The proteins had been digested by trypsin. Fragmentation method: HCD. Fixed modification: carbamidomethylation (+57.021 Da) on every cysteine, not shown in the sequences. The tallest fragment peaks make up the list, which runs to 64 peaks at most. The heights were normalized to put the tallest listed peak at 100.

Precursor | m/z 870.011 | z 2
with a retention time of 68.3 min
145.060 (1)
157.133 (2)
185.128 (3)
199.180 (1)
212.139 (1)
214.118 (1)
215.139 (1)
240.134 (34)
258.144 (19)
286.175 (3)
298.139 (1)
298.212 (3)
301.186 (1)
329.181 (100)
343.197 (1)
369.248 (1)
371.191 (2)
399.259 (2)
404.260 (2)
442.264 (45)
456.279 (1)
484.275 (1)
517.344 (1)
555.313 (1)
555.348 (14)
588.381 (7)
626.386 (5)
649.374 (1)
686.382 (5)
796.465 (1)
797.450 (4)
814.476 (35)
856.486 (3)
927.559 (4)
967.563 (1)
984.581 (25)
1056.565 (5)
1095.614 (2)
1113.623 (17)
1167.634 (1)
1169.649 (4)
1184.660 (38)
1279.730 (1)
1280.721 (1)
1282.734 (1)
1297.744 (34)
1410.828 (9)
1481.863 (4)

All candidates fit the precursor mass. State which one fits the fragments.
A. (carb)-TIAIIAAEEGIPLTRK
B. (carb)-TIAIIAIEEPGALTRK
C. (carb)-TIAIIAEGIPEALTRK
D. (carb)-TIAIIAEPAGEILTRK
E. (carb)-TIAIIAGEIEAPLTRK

Answer: C
Matches (b and y ions) = 14 for A, 15 for B, 18 for C, 15 for D and 16 for E.

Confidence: 0.99
Peak labels: {"b1": 145.060, "internal IA-28": 157.133, "internal IA": 185.128, "internal LT": 215.139, "b2-18": 240.134, "b2": 258.144, "internal ALT": 286.175, "internal PEA": 298.139, "internal IAI": 298.212, "a3": 301.186, "b3": 329.181, "internal AIIA": 369.248, "internal IAEG": 371.191, "y3": 404.260, "b4": 442.264, "y4": 517.344, "b5": 555.348, "y5": 588.381, "b6": 626.386, "y12^2": 649.374, "y7-18": 796.465, "y7-17": 797.450, "y7": 814.476, "y8": 927.559, "y9-17": 967.563, "y9": 984.581, "y10-18": 1095.614, "y10": 1113.623, "y11-17": 1167.634, "y11": 1184.660, "y12-18": 1279.730, "y12-17": 1280.721, "y12": 1297.744, "y13": 1410.828, "y14": 1481.863}